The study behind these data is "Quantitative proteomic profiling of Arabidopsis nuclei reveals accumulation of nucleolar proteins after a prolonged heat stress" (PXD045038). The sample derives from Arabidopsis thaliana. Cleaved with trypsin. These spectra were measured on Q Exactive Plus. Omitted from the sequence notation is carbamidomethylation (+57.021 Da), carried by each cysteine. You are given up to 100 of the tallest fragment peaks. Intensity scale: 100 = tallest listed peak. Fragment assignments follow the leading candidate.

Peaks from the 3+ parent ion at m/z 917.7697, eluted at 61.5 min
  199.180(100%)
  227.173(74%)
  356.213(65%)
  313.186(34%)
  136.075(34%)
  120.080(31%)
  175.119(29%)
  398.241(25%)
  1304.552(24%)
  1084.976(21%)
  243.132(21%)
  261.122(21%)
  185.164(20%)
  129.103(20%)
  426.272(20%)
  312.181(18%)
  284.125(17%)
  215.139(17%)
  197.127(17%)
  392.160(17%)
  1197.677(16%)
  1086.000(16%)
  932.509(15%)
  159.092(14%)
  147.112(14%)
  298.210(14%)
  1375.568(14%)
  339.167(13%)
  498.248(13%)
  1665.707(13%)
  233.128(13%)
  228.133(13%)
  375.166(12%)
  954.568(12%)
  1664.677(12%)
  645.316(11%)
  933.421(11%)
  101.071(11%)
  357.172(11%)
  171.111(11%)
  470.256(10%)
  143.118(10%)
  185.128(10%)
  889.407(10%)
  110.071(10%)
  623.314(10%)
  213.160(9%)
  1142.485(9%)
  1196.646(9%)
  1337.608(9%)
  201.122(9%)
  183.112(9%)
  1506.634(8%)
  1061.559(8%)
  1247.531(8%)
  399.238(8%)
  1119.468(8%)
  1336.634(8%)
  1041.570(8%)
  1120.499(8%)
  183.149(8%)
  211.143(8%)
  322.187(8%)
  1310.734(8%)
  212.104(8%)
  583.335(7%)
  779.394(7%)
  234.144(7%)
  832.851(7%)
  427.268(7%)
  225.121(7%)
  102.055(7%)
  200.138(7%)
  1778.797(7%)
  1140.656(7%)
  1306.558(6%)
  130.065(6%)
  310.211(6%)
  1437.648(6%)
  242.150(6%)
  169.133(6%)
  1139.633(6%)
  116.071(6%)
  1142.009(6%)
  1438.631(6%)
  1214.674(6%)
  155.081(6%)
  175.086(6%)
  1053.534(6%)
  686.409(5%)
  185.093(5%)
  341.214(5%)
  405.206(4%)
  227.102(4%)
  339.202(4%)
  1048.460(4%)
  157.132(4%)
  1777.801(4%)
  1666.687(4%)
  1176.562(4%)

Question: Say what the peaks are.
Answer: 175.119 is y1 +R | 312.181 is y2 +H | 498.248 is y3 +W | 645.316 is y4 +F | 933.421 is y6 +CQ | 1048.460 is y7 +D | 1119.468 is y8 +A | 1247.531 is y10 +GA | 1304.552 is y11 +G | 1506.634 is y13 +MA | 1664.677 is y15 +GT | 832.851 is y15(2+) | 1777.801 is y16 +L | 889.407 is y16(2+) | 1084.976 is y19(2+) +PYM | 1142.009 is y20(2+) +N | 227.173 is b2 +II | 356.213 is b3 +E | 583.335 is b5 +IN | 199.180 is a2 | 143.118 is internal-LG-CO | 171.111 is internal-LG | 200.138 is internal-IN-CO | 212.104 is internal-NP | 215.139 is internal-IE-CO | 225.121 is internal-IE-H2O | 228.133 is internal-IN | 233.128 is internal-PY-CO | 243.132 is internal-IE | 261.122 is internal-PY | 375.166 is internal-NPY | 392.160 is internal-PYM | 470.256 is internal-IEIN | 101.071 is imm(Q) | 102.055 is imm(E) | 110.071 is imm(H) | 120.080 is imm(F) | 136.075 is imm(Y) | 159.092 is imm(W) | 1778.797 is y16 iso1

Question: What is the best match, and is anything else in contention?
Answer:
1. IIEINPYMLGTMAGGAADCQFWHR, 0.99